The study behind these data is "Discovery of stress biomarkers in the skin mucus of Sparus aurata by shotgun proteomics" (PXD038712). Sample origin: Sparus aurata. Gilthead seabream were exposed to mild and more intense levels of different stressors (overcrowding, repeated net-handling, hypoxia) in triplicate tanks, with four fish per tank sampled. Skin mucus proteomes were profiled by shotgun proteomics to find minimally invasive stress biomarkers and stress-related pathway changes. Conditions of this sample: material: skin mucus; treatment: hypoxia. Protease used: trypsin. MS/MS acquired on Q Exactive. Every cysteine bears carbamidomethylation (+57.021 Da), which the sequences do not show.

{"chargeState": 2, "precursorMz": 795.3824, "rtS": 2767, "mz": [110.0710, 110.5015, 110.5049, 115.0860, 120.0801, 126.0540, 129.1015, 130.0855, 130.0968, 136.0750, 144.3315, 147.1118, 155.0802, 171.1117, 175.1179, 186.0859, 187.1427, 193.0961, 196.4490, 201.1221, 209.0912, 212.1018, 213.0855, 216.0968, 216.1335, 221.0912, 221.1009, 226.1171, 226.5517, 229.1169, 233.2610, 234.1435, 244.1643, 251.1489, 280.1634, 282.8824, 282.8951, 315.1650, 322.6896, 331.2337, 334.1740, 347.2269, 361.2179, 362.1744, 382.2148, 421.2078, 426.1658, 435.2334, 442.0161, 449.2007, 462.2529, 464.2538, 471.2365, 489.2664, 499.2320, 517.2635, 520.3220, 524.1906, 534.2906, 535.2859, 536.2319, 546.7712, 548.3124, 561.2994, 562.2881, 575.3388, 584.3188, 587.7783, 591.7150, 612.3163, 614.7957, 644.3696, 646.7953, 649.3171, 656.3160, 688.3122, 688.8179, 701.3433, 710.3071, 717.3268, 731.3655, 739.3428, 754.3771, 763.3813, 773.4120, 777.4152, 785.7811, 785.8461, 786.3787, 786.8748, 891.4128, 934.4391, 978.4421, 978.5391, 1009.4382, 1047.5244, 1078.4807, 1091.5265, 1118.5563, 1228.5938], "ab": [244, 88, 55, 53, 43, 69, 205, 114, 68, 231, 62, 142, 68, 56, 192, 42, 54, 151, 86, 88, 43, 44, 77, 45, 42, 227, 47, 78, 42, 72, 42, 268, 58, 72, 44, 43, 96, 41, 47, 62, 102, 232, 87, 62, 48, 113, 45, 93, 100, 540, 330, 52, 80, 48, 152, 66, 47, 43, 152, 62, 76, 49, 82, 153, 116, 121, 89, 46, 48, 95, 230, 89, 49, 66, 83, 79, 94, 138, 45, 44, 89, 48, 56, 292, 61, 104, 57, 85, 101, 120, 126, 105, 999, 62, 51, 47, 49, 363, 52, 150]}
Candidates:
1. LTM[Oxidation]HISQSDAESVR, near certain
Mods: oxidation on M3
Calculated mass: 1588.7515 Da
Protein: protein-arginine deiminase (PADI1, A0A671YIK1)
Protein positions: 216-229
Protein's organism: Sparus aurata
Precursor neutral mass: 1588.750 Da
Order not fixed by the main ion series: L1-T2, Q7-D9, A10-E11, S12-V13
Fragment annotation: [(978.44, "y9"), (1091.53, "y10"), (763.38, "prec-CH4SO^2"), (110.07, "imm H"), (614.80, "y11^2"), (175.12, "y1"), (561.30, "y5"), (499.23, "b4"), (1228.59, "y11"), (891.41, "y8"), (786.87, "prec-NH3^2"), (334.17, "a3"), (786.38, "prec-H2O^2"), (612.32, "b5"), (688.82, "y12^2+i"), (435.23, "b4-CH4SO"), (584.32, "a5"), (361.22, "y3"), (656.32, "y12-CH4SO^2"), (471.24, "a4"), (688.31, "y12^2"), (362.17, "b3"), (187.14, "a2")]